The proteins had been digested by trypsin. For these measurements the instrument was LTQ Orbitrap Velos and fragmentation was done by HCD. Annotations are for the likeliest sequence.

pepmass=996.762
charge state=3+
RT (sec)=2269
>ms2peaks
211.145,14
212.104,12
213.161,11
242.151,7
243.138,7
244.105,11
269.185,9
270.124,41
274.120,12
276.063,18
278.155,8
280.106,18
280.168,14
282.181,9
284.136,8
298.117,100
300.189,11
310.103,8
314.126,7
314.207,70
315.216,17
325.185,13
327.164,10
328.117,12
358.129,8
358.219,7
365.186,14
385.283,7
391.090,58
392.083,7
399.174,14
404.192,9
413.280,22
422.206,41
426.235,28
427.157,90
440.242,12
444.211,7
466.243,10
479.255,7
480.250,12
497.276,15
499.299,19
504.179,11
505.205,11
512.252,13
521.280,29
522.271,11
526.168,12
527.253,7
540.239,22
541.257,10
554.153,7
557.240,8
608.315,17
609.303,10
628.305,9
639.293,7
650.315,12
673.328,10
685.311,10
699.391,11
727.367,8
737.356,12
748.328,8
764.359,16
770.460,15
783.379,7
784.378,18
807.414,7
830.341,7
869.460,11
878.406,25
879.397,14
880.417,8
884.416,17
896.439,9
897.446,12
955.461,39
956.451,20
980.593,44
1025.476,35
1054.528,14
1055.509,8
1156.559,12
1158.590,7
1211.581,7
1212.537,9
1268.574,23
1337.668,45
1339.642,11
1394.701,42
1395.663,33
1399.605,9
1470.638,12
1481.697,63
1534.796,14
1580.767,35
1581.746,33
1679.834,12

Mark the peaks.
- 278.16: y2
- 365.19: y3
- 422.21: y4
- 521.28: y5
- 650.32: y6
- 764.36: y7
- 878.41: y8
- 1025.48: y9
- 1268.57: y11
- 1399.61: y12
- 1470.64: y13
- 298.12: b2
- 427.16: b3
- 540.24: b4
- 404.19: y4-H2O
- 280.11: b2-H2O
- 270.12: a2
- 399.17: a3
- 512.25: a4
- 391.09: C(+57.02)DD internal
- 426.24: PSLQ internal
- 505.21: FNNE internal
- 554.15: C(+57.02)DDY internal

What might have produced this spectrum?
(-17.03)-QWEIC(+57.02)DDYPSLQAMGWFNNEVGSMK
Estimated probability: 99%
Apparently also in the isolation window: SLIVVSGPWVAFEQSAFR, 2+, precursor 997.03. Ions: b3 314.21, y5 608.32, y6 737.36, y8 955.46, y9 1054.53, y11 1337.67